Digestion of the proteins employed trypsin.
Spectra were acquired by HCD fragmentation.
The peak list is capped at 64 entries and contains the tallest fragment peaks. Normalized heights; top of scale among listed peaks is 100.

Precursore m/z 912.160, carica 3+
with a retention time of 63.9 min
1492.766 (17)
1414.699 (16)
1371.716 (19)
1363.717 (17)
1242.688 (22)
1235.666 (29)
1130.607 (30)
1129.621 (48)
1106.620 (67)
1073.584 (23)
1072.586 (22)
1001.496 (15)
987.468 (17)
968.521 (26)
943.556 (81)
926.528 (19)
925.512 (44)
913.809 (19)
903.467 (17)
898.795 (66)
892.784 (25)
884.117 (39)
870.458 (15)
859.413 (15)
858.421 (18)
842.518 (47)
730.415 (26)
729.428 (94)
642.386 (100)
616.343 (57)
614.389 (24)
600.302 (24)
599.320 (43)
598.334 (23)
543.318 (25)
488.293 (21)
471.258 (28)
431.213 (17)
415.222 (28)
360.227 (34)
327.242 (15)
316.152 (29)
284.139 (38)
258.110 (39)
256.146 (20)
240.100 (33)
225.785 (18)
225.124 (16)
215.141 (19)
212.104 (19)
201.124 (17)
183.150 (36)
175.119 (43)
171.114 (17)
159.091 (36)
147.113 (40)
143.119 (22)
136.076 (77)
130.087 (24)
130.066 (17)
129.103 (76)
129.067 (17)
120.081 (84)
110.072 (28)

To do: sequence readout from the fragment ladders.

A precursor at m/z 912.160 with charge 3+ means a neutral mass of 2733.458 Da.

Series: y; read from: C-terminus; start: water plus a proton (19.018):
y1 147.113: +128.095 = K
y3 360.227: +213.114 = a gap (could be G + R, or N + V, in either order)
y5 616.343: +256.116 = a gap consistent with Q + Q
y6 729.428: +113.085 = L/I
y7 842.518: +113.090 = L/I
y8 943.556: +101.038 = T
y9 1106.620: +163.064 = Y
y10 1235.666: +129.046 = E
y11 1363.717: +128.051 = Q
y12 1492.766: +129.049 = E
Last y ion to whole peptide (MH+): 1241.70 = an unassigned stretch

Reading the b ions from the N-terminus, with a proton (1.007) as the start:
b? 327.242: +326.235 = an unassigned stretch
b? 543.318: +216.076 = a gap (could be C + L/I, or D + T, or E + S, in either order)
b? 642.386: +99.068 = V
b? 925.512: +283.126 = a gap (could be P + W, in either order)
b? 1072.586: +147.074 = F
b? 1129.621: +57.035 = G
b? 1242.688: +113.067 = L/I
b? 1371.716: +129.028 = E

Together the steps give [gap 326.235][gap 216.076]V[gap 283.126]FGLEQEYTLL[gap 256.116][gap 213.114]K, with each open stretch written as its mass. Any L could be I.

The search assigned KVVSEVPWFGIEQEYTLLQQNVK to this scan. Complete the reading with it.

- KVV: calculated 326.232, observed 326.235
- SE: calculated 216.075, observed 216.076
- PW: calculated 283.132, observed 283.126
- QQ: calculated 256.117, observed 256.116
- NV: calculated 213.111, observed 213.114
The peptide's calculated mass is 2733.438 Da.

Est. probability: 90%
Explained peaks: 147.113 (y1 +K) | 360.227 (y3 +NV) | 616.343 (y5 +QQ) | 729.428 (y6 +L) | 842.518 (y7 +L) | 943.556 (y8 +T) | 1106.620 (y9 +Y) | 1235.666 (y10 +E) | 1363.717 (y11 +Q) | 1492.766 (y12 +E) | 327.242 (b3 +KVV) | 543.318 (b5 +SE) | 642.386 (b6 +V) | 925.512 (b8 +PW) | 1072.586 (b9 +F) | 1129.621 (b10 +G) | 1242.688 (b11 +I) | 1371.716 (b12 +E) | 129.103 (y1-H2O) | 130.087 (y1-NH3) | 471.258 (y4-NH3) | 599.320 (y5-NH3) | 926.528 (y8-NH3) | 614.389 (a6) | 143.119 (int GI-CO) | 171.114 (int GI) | 215.141 (int TL) | 240.100 (int EQ-H2O) | 256.146 (int PW-CO) | 258.110 (int EQ) | 284.139 (int PW) | 316.152 (int VSE) | 415.222 (int VVSE) | 120.081 (immonium F) | 136.076 (immonium Y) | 159.091 (immonium W) | 1073.584 (b9 13C)